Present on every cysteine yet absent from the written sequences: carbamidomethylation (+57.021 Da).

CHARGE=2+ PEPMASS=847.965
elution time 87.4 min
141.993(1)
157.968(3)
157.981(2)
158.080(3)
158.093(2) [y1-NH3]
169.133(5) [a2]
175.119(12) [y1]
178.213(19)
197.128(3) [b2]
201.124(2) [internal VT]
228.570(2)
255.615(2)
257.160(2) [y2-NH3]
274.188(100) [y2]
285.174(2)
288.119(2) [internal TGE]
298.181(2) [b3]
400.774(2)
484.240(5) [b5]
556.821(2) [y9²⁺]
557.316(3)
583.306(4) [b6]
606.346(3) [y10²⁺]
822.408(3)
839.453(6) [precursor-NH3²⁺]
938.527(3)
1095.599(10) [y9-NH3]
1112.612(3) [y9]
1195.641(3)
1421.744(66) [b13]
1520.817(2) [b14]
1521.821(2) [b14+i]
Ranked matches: {"PVTGEVPPRYPLDVR": "strong"}
Molecular formula: C77H123N21O22; Intensity explained: 83%; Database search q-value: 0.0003; Order not fixed by the main ion series: P1-V2, G4-E5, P7-D13

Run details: The origin of the sample is Macaca mulatta. Aged female rhesus monkeys received a cortical injury to the hand area of primary motor cortex and were given intravenous vehicle (PBS) or mesenchymal stromal cell-derived extracellular vesicles; brain tissue, CSF and plasma proteomes were profiled over time. These runs are depleted plasma collected 14 days after injury, before the second infusion, from six monkeys. High Select depletion of abundant plasma proteins, detergent-cocktail extraction, precipitation and on-pellet trypsin digestion (SEPOD); nano-LC on 65 cm CSH C18 column, 180 min gradient, Orbitrap Fusion Lumos DDA, 240k MS1, HCD MS2 in Orbitrap. Experimental condition: material: depleted plasma; health: cortical injury of primary motor cortex; time: 14 days after injury (before second infusion). Enzyme used for proteolysis: trypsin. Measured on Orbitrap Fusion Lumos (HCD).